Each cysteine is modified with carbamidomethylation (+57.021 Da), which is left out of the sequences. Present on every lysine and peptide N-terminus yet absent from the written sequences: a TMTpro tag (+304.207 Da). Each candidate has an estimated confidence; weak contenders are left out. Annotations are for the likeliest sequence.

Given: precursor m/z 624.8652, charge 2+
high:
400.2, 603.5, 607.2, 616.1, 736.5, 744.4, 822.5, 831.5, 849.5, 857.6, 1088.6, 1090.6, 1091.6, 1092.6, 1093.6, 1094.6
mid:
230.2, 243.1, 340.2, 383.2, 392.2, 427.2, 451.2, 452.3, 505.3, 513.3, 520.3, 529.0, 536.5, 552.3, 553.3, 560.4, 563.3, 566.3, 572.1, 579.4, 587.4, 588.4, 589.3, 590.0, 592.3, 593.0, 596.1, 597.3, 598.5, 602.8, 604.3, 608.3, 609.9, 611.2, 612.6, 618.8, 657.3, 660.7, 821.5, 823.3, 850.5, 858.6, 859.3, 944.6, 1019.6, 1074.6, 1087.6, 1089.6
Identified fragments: {"400.2": "y4", "513.3": "y5 +I", "657.3": "y7 +GS", "744.4": "y8 +S", "857.6": "y9 +I", "392.2": "b1 +S", "505.3": "b2 +I", "592.3": "b3 +S", "736.5": "b5 +GS", "849.5": "b6 +I", "1074.6": "b9 +PAG", "383.2": "y4-NH3", "831.5": "b6-H2O", "821.5": "a6", "616.1": "p-H2O^2", "850.5": "b6 isotope", "858.6": "y9 isotope"}
Top candidate: SISGSIPAGR
Assignment confidence: 0.99
Mods: only the fixed ones
Chemical formula: C47[13C]7H94N14[15N]2O17
Theoretical neutral mass: 1247.7158 Da
Precursor error: +0.0 ppm
Explained intensity: 32%
Cleavages seen: 6 of 9
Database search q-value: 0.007
From protein: Protein SPT2 homolog (SPTY2D1, Q68D10)
Position in protein: 495-504
Taxon: Homo sapiens
Neutral mass: 1247.716 Da
Residues the ladder does not order: G4-S5, P7-G9

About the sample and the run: The material is from Homo sapiens. The study asks which host proteins associate with Zika virus subgenomic flaviviral RNA (sfRNA) during infection. HEK293 cells expressing a BoxB-tagged sfRNA or a control RNA motif together with the BASU biotin ligase were infected with Zika virus or mock-infected, and biotinylated proteins were captured on streptavidin and quantified by isobaric-labelled LC-MS/MS. Protein digestion was performed with trypsin. Spectra were acquired by CID fragmentation; the instrument was Q Exactive HF. MS2 resolution: low (0.5 m/z tolerance).